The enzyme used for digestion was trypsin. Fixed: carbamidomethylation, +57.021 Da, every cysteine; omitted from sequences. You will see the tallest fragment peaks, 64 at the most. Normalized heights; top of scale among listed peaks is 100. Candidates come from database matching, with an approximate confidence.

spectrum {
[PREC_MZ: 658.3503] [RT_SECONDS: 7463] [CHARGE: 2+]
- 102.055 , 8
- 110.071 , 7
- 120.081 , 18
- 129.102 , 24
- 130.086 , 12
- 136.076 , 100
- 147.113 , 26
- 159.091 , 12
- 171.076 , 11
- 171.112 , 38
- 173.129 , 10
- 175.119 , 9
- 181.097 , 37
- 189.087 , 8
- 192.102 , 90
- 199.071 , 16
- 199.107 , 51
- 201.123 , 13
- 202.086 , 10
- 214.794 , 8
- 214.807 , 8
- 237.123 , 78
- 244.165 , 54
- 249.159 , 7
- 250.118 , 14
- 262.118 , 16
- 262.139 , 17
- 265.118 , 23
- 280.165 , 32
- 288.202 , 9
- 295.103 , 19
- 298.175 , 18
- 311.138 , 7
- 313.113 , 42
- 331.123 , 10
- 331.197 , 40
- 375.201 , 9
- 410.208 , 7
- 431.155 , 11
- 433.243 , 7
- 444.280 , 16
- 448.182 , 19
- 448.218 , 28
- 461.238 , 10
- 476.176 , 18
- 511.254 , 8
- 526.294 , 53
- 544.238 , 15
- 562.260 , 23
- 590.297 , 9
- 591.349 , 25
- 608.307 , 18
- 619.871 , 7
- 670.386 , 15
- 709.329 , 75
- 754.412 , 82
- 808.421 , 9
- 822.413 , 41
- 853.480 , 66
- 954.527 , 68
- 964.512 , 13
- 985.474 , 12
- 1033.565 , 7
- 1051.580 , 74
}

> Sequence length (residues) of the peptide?
A total of 11 residues.

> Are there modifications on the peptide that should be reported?
No, none to report.

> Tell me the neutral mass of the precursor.
With 1.00728 as the proton mass, (m/z − 1.00728) × 2 = 1314.686 Da.

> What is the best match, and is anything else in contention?
YTPTVYFISPK - 99%

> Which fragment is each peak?
imm. Y at 136.076 | y6 at 754.412 | a2 at 237.123 | y9 at 1051.580 | y8 at 954.527 | y7 at 853.480 | y2 at 244.165 | y9 2+ at 526.294 | internal-TP at 199.107 | y3 at 331.197 | internal-TP-CO at 171.112 | internal-TP-H2O at 181.097 | internal-PTV-H2O at 280.165 | y1 at 147.113 | y5 at 591.349 | y1-H2O at 129.102 | b2 at 265.118 | internal-PTV at 298.175 | imm. F at 120.081 | internal-PTVYF at 608.307 | y4 at 444.280 | internal-TV at 201.123 | y1-NH3 at 130.086 | internal-PTVY at 461.238 | internal-TV-CO at 173.129 | internal-TVYF at 511.254 | internal-YF at 311.138 | internal-VYF at 410.208 | y9-H2O at 1033.565
Likely interfering peptide: ESNYIFNWDK, 2+, precursor 658.30. Ions: y2 at 262.139 | b3 at 331.123 | y3 at 448.218 | y4 at 562.260 | y5 at 709.329 | y6 at 822.413 | y7 at 985.474